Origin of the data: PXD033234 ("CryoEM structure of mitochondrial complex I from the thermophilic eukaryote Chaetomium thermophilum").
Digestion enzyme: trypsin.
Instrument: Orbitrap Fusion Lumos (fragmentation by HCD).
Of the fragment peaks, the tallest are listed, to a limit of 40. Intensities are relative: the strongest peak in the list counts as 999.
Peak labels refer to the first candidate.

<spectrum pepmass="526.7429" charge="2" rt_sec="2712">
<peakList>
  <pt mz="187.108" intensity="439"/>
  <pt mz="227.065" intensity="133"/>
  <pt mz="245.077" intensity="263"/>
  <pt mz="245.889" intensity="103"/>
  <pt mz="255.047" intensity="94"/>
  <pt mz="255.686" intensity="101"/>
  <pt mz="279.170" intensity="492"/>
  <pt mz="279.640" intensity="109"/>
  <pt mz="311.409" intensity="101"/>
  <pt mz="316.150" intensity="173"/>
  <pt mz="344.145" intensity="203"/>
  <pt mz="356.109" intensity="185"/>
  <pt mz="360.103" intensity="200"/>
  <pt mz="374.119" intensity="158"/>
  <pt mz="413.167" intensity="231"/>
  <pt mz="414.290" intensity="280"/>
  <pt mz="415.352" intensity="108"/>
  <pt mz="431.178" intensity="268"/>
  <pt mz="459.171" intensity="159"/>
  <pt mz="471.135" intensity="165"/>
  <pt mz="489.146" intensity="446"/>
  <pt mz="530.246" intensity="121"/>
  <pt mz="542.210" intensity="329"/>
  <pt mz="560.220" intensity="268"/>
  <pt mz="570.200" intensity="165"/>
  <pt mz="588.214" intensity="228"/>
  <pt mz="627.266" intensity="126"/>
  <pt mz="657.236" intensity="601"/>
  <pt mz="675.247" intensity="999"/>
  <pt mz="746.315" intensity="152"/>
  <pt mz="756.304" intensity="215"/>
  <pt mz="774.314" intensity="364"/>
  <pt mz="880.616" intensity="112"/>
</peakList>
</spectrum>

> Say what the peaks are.
279.170	y2
187.108	b2
316.150	b3
431.178	b4
560.220	b5
675.247	b6
774.314	b7
413.167	b4-H2O
542.210	b5-H2O
657.236	b6-H2O
756.304	b7-H2O
746.315	a7
227.065	int ED-H2O
245.077	int ED
344.145	int VED
356.109	int EDE-H2O
360.103	int DED
374.119	int EDE
459.171	int DEDV
489.146	int EDED

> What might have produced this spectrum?
SVEDEDVIF
Confidence: near certain, 99%